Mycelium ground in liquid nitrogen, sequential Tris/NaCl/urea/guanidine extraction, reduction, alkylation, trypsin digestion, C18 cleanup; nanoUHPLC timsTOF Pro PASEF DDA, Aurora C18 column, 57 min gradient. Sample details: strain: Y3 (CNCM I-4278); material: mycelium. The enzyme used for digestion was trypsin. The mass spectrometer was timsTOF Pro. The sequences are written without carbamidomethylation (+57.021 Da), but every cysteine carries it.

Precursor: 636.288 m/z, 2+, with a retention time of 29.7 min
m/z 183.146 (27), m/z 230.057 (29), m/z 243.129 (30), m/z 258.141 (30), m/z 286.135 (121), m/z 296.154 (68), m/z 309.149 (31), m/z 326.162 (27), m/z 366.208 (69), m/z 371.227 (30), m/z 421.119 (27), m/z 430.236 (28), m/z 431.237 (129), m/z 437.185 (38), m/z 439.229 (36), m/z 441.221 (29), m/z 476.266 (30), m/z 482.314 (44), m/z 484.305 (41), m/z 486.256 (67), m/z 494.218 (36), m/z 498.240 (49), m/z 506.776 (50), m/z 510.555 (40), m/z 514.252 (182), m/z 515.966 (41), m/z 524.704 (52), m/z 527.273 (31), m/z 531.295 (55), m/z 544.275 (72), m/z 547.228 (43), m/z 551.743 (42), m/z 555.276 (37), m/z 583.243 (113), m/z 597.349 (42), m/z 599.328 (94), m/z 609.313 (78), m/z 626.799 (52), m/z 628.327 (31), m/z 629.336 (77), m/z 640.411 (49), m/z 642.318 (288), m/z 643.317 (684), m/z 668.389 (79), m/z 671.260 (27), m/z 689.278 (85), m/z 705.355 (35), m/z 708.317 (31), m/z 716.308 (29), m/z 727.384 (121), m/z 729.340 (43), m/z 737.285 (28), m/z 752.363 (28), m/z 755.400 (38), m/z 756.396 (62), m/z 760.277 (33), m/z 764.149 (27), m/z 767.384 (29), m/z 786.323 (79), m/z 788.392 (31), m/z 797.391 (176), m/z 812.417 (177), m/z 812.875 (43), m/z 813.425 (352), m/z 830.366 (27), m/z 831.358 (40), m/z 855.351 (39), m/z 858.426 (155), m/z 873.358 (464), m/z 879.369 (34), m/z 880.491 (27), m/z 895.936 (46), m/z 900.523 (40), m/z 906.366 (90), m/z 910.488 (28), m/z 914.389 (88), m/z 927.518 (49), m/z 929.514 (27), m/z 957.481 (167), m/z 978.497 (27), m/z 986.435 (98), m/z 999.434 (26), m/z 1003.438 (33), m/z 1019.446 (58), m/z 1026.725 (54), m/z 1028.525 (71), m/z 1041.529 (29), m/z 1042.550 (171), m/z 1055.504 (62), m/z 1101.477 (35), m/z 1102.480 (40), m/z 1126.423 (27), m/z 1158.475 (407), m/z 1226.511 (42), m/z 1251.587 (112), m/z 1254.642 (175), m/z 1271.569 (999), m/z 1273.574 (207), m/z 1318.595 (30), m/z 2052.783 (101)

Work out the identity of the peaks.
366.208: y(3) +IPH; 786.323: y(6) +CEM; 873.358: y(7) +S; 437.185: y(7)++; 986.435: y(8) +L; 1101.477: y(9) +D; 1158.475: y(10) +G; 286.135: b(3) +IGD; 486.256: b(5) +LS; 906.366: b(8) +CEM; 1019.446: b(9) +I; 855.351: y(7)-H2O; 258.141: a(3); 1271.569: prec; 1102.480: y(9) isotope

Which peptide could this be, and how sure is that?
IGDLSCEMIPH
Posterior probability: 0.99